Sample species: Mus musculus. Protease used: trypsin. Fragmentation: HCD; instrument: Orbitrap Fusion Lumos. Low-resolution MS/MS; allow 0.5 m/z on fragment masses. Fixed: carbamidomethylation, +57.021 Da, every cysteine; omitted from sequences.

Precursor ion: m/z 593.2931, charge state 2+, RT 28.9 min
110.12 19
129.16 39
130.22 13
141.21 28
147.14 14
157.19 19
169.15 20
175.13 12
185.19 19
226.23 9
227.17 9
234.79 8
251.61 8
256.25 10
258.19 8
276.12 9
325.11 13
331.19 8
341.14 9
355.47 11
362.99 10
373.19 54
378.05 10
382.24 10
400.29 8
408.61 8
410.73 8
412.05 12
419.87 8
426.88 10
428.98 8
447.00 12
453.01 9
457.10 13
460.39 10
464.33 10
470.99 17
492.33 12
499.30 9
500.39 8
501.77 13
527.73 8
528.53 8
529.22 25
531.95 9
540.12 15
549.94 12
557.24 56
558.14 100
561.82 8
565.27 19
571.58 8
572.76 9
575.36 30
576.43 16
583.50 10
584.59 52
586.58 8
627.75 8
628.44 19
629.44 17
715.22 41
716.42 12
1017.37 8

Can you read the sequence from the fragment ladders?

Precursor neutral mass is 1184.572 Da (m/z 593.2931, charge state 2+).

y ions, from the C-terminus, starting at water plus a proton (19.018):
y1 147.14: +128.12 = K/Q
y2 276.12: +128.98 = E
y3 373.19: +97.07 = P
y4 460.39: +87.20 = S
y5 557.24: +96.85 = P
y6 628.44: +71.20 = A
y7 715.22: +86.78 = S
y? 1017.37: +302.15 = residues not identified by this step
Gap between the last y ion and the whole peptide (MH+): 168.21 = perhaps A + P (order unknown)

b fragments, read from the N-terminus, starting with one proton (1.007):
b2 169.15: +168.14 = perhaps A + P (order unknown)
b3 256.25: +87.10 = S
b? 558.14: +301.89 = residues not identified by this step

Joining the ladders at b 256.25 and y 715.22: 215.12 = perhaps K/Q + S, or N + T (order unknown)

Putting the steps together: [gap 168.14]S[gap 215.12]SAPSPE(K/Q). This is not a full sequence.

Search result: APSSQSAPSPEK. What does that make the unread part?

168.14 = AP (calculated 168.090)
215.12 = SQ (calculated 215.091)
The whole peptide comes to 1184.567 Da, against 1184.572 measured.

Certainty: 99%
Peak identities: b6 (558.14); y5 (557.24); y3 (373.19); precursor-H2O²⁺ (584.59); y7 (715.22); y1-H2O (129.16); a2 (141.21); b2 (169.15); y6 (628.44); b6-H2O or y5-NH3 (540.12); y1 (147.14); b4-H2O (325.11); y7 isotope (716.42); y4 (460.39); b3 (256.25); y2 (276.12); y2-H2O (258.19); y10 (1017.37)